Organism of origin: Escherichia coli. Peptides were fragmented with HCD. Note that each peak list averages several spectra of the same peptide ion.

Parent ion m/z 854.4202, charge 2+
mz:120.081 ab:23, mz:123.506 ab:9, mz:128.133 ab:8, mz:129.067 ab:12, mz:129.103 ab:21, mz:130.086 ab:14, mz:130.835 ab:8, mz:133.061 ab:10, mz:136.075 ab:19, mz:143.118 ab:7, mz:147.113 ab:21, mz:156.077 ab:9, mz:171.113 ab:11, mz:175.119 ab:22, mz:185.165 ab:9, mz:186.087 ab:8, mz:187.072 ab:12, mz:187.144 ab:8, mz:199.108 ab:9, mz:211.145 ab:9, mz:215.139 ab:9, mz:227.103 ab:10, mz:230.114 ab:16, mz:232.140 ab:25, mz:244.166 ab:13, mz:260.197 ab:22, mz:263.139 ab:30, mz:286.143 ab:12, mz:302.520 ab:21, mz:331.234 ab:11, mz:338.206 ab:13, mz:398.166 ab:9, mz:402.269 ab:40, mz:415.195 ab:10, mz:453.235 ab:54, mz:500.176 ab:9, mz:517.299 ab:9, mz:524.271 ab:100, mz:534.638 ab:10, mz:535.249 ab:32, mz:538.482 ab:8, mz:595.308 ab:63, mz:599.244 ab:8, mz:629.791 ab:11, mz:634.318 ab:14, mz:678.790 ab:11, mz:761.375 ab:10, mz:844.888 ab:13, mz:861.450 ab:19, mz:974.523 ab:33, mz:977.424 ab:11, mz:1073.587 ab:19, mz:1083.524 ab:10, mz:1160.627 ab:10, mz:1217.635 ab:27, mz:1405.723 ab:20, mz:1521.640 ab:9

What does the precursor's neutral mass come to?
1706.826 Da, i.e. (m/z − 1.00728) × 2.

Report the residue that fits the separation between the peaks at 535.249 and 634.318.
Gap of 99.069 observed, consistent with residue mass 99.068 for valine (V).

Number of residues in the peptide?
Residues: 17.

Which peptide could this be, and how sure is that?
{"SSQGMGSVLNLVSTDGR": 0.99}

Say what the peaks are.
175.119 = y1; 232.140 = y2; 535.249 = y5; 634.318 = y6; 861.450 = y8; 974.523 = y9; 1073.587 = y10; 1160.627 = y11; 1217.635 = y12; 1405.723 = y14